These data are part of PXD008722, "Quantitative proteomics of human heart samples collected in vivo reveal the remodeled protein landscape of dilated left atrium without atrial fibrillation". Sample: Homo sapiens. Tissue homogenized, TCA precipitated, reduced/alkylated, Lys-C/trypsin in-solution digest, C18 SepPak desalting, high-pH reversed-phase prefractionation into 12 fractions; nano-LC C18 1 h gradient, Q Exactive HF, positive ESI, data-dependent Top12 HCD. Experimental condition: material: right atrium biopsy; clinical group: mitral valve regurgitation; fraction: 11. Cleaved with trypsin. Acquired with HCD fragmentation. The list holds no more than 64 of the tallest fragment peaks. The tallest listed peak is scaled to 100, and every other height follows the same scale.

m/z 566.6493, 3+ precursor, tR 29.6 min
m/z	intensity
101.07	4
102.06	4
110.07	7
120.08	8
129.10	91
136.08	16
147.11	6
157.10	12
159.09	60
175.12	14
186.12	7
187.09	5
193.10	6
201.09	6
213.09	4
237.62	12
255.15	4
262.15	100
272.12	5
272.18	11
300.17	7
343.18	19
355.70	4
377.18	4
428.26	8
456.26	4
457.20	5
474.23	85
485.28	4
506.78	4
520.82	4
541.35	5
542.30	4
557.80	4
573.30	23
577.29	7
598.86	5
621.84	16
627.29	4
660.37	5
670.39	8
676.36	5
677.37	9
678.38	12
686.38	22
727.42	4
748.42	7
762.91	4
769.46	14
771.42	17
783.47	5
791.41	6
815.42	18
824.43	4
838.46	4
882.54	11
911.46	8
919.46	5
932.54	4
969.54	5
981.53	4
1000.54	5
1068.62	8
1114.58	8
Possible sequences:
  GVWLKNGKELVPDSR | confident
Mods: none
Elemental formula: C76H124N22O22
Calculated monoisotopic mass: 1696.9261 Da
Precursor mass error: +0.0 ppm
Backbone bonds with an ion: 12 of 14
Source protein: Myosin-binding protein C, cardiac-type (MYBPC3, Q14896)
Species: Homo sapiens
Neutral mass: 1696.926 Da
Residues whose order the peaks leave open: G1-V2, G7-K8
Annotation:
175.12	y1
262.15	y2
377.18	y3
474.23	y4
237.62	y4 2+
573.30	y5
686.38	y6
815.42	y7
1000.54	y9
1114.58	y10
557.80	y10 2+
621.84	y11 2+
678.38	y12 2+
771.42	y13 2+
157.10	b2
343.18	b3
456.26	b4
506.78	b9 2+
457.20	y4-NH3
762.91	y13-NH3 2+
129.10	a2
428.26	a4
186.12	int(GK)
213.09	int(PD)
272.18	int(WL-CO)
300.17	int(WL)
542.30	int(WLKN)
102.06	E immonium
159.09	W immonium